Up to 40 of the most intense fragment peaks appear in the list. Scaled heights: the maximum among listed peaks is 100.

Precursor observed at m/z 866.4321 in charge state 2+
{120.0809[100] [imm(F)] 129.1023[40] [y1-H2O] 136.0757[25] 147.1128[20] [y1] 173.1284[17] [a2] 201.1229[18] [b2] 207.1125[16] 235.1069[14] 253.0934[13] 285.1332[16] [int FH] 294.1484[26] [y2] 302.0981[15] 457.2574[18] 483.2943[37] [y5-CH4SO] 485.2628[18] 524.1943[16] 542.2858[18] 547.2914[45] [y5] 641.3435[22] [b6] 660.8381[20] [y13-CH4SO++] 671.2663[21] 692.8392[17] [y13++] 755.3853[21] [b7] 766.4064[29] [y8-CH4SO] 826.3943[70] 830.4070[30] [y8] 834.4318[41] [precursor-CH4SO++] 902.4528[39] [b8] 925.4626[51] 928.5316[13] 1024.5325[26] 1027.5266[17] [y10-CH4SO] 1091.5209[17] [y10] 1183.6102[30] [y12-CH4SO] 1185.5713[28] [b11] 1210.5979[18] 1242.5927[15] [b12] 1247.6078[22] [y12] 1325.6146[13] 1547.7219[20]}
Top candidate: SIFHGVNFPADGPVM(ox)K 99%
Chemical formula: C79H118N20O22S
Precursor error: +2.7 ppm
Backbone bonds with an ion: 10 of 15
Precursor neutral mass: 1730.850 Da

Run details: The sample was obtained from Pocillopora acuta. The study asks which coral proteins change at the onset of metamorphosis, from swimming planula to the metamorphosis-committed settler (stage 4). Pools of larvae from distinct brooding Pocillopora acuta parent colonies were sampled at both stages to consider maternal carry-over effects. Sample conditions: material: whole larvae (pool of 10); time: stage 4 settler. Digestion enzyme: trypsin. How were the spectra acquired? On Q Exactive HF, using HCD.